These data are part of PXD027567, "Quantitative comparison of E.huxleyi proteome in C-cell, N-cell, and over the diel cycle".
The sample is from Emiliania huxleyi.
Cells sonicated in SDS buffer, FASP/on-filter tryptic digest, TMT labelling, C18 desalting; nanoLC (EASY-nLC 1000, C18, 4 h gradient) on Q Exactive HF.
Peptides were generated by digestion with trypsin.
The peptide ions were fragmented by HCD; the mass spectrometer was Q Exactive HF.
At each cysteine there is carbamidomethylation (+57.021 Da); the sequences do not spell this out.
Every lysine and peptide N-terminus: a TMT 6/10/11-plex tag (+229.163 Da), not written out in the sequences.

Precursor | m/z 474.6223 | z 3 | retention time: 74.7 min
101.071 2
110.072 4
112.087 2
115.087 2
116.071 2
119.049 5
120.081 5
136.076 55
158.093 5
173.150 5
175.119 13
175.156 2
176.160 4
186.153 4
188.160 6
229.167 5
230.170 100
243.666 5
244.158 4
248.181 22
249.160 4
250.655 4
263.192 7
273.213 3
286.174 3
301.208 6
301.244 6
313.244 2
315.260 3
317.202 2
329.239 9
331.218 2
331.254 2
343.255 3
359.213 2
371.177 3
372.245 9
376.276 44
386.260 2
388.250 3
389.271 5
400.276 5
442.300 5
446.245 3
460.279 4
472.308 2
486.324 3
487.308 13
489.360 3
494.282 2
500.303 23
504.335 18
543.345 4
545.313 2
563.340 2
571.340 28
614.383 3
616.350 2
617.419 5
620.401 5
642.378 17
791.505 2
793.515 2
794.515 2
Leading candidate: AAQAAYLQK (99%)
Monoisotopic mass: 1420.8444 Da | Error: +0.5 ppm | Share of listed intensity explained: 65% | Backbone bonds with an ion: 8 of 8 | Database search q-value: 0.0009 | Stretches of unproven order: none
Peak labels: imm Q = 101.071, imm Y = 136.076, whole tag = 230.170, y2-NH3++ = 244.158, a1 = 273.213, b1 = 301.208, b2 = 372.245, y1 = 376.276, a3 = 472.308, y2-H2O = 486.324, y2-NH3 = 487.308, b3 = 500.303, y2 = 504.335, a4 = 543.345, b4 = 571.340, a5 = 614.383, y3 = 617.419, b5 = 642.378